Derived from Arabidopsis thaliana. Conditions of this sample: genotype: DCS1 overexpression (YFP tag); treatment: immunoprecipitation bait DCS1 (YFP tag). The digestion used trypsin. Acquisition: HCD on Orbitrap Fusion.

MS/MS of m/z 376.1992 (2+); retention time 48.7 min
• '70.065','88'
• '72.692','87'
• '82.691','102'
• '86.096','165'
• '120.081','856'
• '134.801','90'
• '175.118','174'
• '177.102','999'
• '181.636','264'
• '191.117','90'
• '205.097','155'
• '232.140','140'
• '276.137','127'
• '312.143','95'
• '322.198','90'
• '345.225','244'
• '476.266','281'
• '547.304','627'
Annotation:
imm(L/I) 86.096
imm(F) 120.081
y_1 175.118
a_2 177.102
b_2 205.097
y_2 232.140
b_3 276.137
y_3 345.225
y_4 476.266
y_5 547.304
Top candidate: GFAMIGR, probability 0.99
PTMs: none
Formula: C33H54N10O8S
Calculated mass: 750.3847 Da
Precursor error: -1.1 ppm
Explained intensity: 81%
Backbone bonds with an ion: 5 of 6
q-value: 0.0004
Measured neutral mass: 750.384 Da
Residues the ladder does not order: G1-F2